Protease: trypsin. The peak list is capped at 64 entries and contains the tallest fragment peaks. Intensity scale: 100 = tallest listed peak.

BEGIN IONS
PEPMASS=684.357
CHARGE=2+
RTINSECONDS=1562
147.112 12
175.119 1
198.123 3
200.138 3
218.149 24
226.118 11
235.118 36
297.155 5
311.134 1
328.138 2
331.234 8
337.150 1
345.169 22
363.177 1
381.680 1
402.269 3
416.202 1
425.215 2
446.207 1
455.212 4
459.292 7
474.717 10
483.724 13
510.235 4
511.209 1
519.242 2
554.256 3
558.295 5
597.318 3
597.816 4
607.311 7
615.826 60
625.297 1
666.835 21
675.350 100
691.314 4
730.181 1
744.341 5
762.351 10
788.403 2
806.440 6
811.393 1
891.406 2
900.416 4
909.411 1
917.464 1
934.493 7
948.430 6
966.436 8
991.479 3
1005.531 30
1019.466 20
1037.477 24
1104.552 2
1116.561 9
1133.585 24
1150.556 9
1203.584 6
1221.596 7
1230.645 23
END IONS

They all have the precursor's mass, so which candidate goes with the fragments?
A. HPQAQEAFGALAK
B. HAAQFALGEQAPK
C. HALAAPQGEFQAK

(A)
Matched b and y ions: 24 for A, 4 for B and 6 for C.

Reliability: high
Fragment ions: 147.112 = y1 | 198.123 = PQ-CO internal | 200.138 = y2-H2O | 218.149 = y2 | 226.118 = PQ internal | 235.118 = b2 | 297.155 = PQA internal | 331.234 = y3 | 345.169 = b3-H2O | 363.177 = b3 | 381.680 = b7^2 | 402.269 = y4 | 416.202 = b4-H2O | 425.215 = PQAQ internal | 446.207 = b8-H2O^2 | 455.212 = b8^2 | 459.292 = y5 | 474.717 = b9-H2O^2 | 483.724 = b9^2 | 510.235 = b10-H2O^2 | 519.242 = b10^2 | 554.256 = PQAQE internal | 558.295 = y11-H2O^2 | 607.311 = y12-NH3^2 | 615.826 = y12^2 | 625.297 = PQAQEA internal | 675.350 = parent-H2O^2 | 691.314 = b6 | 744.341 = b7-H2O | 762.351 = b7 | 806.440 = y8 | 891.406 = b8-H2O | 909.411 = b8 | 917.464 = y9-NH3 | 934.493 = y9 | 948.430 = b9-H2O | 966.436 = b9 | 1005.531 = y10 | 1019.466 = b10-H2O | 1037.477 = b10 | 1116.561 = y11-NH3 | 1133.585 = y11 | 1150.556 = b11 | 1203.584 = b12-H2O | 1221.596 = b12 | 1230.645 = y12